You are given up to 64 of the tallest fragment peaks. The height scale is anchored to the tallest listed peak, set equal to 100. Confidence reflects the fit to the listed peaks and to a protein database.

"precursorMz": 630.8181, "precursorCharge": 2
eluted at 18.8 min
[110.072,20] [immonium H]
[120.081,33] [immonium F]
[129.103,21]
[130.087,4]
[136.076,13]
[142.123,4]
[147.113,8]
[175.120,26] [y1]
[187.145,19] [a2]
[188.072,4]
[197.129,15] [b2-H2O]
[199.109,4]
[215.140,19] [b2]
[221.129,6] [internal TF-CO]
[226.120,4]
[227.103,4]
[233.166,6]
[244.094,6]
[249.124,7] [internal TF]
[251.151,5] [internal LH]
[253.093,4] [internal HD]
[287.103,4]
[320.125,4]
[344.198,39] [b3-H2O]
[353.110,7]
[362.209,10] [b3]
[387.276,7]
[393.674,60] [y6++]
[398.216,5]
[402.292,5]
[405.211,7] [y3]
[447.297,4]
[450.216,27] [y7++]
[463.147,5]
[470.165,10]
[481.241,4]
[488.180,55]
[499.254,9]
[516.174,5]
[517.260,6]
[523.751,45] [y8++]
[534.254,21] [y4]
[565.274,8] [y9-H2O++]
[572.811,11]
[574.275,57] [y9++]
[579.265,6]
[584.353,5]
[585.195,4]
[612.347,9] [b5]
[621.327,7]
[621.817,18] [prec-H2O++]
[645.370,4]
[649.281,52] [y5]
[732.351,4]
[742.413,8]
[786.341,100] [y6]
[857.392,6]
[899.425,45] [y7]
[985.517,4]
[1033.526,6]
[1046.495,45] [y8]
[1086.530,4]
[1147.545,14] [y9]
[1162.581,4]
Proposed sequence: ITFLHDETER
Match confidence: 99%
PTMs: none
Molecular formula: C55H85N15O19
Monoisotopic mass: 1259.6146 Da
Error: +5.6 ppm
Share of listed intensity explained: 72%
Bonds covered: 8 of 9
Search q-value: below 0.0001
From protein: Uncharacterized protein (DVU_1581, Q72BQ3)
Species: Nitratidesulfovibrio vulgaris
Precursor neutral mass: 1259.622 Da

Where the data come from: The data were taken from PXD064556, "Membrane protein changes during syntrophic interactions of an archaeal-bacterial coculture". Species listed for the study: Nitratidesulfovibrio vulgaris str. Hildenborough and Methanococcus maripaludis S2. Recorded for this sample: material: whole cells; medium: CCMA medium, anaerobic, 37 °C; time: stationary phase. Digested with trypsin. Spectra were acquired by HCD fragmentation; the instrument was Orbitrap Exploris 480.